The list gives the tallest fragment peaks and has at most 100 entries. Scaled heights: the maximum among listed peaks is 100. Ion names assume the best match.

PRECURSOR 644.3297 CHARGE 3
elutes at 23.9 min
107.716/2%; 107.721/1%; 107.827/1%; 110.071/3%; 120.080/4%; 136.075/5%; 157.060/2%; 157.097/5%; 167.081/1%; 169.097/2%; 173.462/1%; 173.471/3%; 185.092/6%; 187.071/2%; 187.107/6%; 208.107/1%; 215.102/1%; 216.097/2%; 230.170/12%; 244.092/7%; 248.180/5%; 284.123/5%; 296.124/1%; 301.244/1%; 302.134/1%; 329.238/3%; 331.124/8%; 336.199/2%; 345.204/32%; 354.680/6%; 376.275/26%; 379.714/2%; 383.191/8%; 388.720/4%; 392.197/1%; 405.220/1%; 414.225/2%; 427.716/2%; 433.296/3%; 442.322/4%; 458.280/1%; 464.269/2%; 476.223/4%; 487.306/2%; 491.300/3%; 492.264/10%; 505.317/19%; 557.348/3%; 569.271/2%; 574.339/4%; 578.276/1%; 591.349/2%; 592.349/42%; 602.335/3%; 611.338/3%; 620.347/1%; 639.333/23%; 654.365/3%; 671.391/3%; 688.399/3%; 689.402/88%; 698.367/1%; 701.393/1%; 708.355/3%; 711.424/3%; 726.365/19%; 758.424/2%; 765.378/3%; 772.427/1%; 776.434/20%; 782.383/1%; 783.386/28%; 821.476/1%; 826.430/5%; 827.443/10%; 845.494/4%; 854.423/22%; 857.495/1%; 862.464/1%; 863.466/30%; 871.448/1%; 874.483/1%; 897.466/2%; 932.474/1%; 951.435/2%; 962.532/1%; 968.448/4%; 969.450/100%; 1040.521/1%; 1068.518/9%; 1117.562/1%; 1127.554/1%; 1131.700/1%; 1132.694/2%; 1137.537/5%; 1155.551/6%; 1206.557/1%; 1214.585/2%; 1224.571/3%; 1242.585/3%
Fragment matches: F immonium at 120.080; internal-SP-28 at 157.097; internal-SP-18 at 167.081; internal-VS-18 at 169.097; internal-SP at 185.092; internal-AD at 187.071; internal-VS at 187.107; internal-DV at 215.102; internal-SGA at 216.097; whole tag at 230.170; internal-GAD at 244.092; internal-DVS-18 at 284.123; internal-DVS at 302.134; internal-SGAD at 331.124; y4-18^2+ at 336.199; y4^2+ at 345.204; y1 at 376.275; y5-18^2+ at 379.714; y5^2+ at 388.720; a2 at 464.269; y2-18 at 487.306; b2 at 492.264; y2 at 505.317; y3-18 at 574.339; y3 at 592.349; a3 at 611.338; b3 at 639.333; y4-18 at 671.391; y4 at 689.402; a4 at 698.367; b4-18 at 708.355; b4 at 726.365; y5-18 at 758.424; b5-18 at 765.378; y5 at 776.434; b5 at 783.386; a6 at 826.430; b6 at 854.423; y6 at 863.466; b7-18 at 951.435; y7 at 962.532; b7 at 969.450; a8 at 1040.521; b8 at 1068.518; a9 at 1127.554; b9-18 at 1137.537; b9 at 1155.551; a10 at 1214.585; b10-18 at 1224.571; b10 at 1242.585
Possible sequences:
1. [+229.1629]-DFFSGADVSSPSEK[+229.1629] 99%
Elemental formula: C80[13C]8H133N17[15N]2O29; Error: -2.7 ppm; Matched intensity: 82%; Backbone bonds with an ion: 12 of 13; From protein: Dolichyl-diphosphooligosaccharide--protein glycosyltransferase subunit WBP1 (CTHT_0008130, G0RZZ1); Position in protein: 176-189; Observed mass: 1929.967 Da; Order not shown by the fragments: D1-F2

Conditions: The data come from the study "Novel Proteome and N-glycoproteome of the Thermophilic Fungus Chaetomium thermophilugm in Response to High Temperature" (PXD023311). Organism of origin: Thermochaetoides thermophila. Conditions of this sample: strain: CGMCC 3.17990; material: mycelium; medium: CCM medium; time: 3 days growth; temperature: 30, 50 and 55 °C mixed in one TMT set; fraction: 12. Proteins were digested with trypsin. Data were collected with HCD fragmentation on Q Exactive Plus.